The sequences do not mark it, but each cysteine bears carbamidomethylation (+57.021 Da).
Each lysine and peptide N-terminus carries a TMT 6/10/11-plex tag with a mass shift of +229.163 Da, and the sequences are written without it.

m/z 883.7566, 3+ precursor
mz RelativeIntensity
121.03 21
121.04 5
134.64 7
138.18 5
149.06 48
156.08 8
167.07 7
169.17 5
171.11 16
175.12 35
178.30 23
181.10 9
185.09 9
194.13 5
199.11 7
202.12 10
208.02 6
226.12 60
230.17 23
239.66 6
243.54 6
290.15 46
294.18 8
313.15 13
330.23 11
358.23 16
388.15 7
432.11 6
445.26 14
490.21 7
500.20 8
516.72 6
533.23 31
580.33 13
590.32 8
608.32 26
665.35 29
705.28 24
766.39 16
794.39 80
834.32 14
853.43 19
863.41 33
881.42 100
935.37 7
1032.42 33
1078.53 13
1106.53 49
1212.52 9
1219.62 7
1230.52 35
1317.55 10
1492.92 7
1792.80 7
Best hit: QSYGESPQLLSPTPTEGDQDDR
ID confidence: firm
Modifications: only the fixed ones
Mass error: +2.8 ppm
Matched intensity: 81%
Cleavages seen: 17 of 21
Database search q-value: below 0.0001
Precursor neutral mass: 2648.248 Da
Order not shown by the fragments: P7-Q8, P12-T13, G17-D18, Q19-D20
What each peak is:
| m/z | ion |
|---|---|
| 881.42 | b6 |
| 794.39 | b5 |
| 226.12 | PQ internal |
| 1106.53 | b8 |
| 290.15 | y2 |
| 1230.52 | y11 |
| 175.12 | y1 |
| 863.41 | b6-H2O |
| 1032.42 | y9 |
| 533.23 | y4 |
| 665.35 | b4 |
| 608.32 | b3 |
| 705.28 | y6 |
| 230.17 | intact tag |
| 853.43 | a6 |
| 358.23 | b1 |
| 766.39 | a5 |
| 171.11 | PT-CO internal |
| 445.26 | b2 |
| 834.32 | y7 |
| 580.33 | a3 |
| 1078.53 | a8 |
| 313.15 | SPQ internal |
| 330.23 | a1 |
| 1317.55 | y12 |
| 185.09 | SP internal |
| 181.10 | PT-H2O internal |
| 1212.52 | y11-H2O |
| 500.20 | PTEGD internal |
| 590.32 | b3-H2O |
| 935.37 | y8 |
| 1219.62 | b9 |
| 199.11 | PT internal |
| 388.15 | y3-NH3 |
| 516.72 | y9²⁺ |

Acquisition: In terms of species, the sample is from Mus musculus. Digestion was done with trypsin. Recorded on Orbitrap Fusion Lumos.